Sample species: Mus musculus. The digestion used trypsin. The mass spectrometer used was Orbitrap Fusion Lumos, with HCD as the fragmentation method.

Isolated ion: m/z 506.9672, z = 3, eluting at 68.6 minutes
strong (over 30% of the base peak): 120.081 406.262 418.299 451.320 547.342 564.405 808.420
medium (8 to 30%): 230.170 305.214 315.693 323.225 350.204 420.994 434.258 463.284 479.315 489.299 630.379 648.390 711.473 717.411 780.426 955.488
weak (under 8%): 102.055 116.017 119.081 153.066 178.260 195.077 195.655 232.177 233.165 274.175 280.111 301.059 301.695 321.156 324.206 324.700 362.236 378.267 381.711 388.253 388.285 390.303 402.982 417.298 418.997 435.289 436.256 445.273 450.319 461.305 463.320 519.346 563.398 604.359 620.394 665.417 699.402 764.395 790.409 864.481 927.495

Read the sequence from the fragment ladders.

Converting the precursor at m/z 506.9672 (3+) to neutral mass gives 1517.880 Da.

From the C-terminus, the y series, with water plus one proton (19.018) as its origin:
y1 451.320: +432.302 = K(+304.21)
y2 564.405: +113.085 = L/I
y3 711.473: +147.068 = F
The last y ion falls 807.41 short of MH+, which corresponds to an unread stretch

Take a proton (1.007) as the start and read the b series from the N-terminus:
b1 418.299: +417.292 = L/I with the terminal +304.21
b2 547.342: +129.043 = E
b3 648.390: +101.048 = T
b4 808.420: +160.030 = C(+57.02)
b5 955.488: +147.068 = F
Difference between MH+ less water and the last b ion: 545.39 = a gap that may be K(+304.21) + L/I (this step gives no order)

This spectrum was matched to (+304.21)-LETC(+57.02)FLK(+304.21), which has a computed mass of 1517.877 Da. Caveat: nothing in these steps tells L from I.

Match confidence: 99%
Fragment ions: 451.320 = y1 | 564.405 = y2 | 711.473 = y3 | 436.256 = y4²⁺ | 418.299 = b1 | 547.342 = b2 | 648.390 = b3 | 808.420 = b4 | 955.488 = b5 | 630.379 = b3-H2O | 790.409 = b4-H2O | 390.303 = a1 | 519.346 = a2 | 620.394 = a3 | 780.426 = a4 | 927.495 = a5 | 102.055 = imm. E | 120.081 = imm. F | 305.214 = whole tag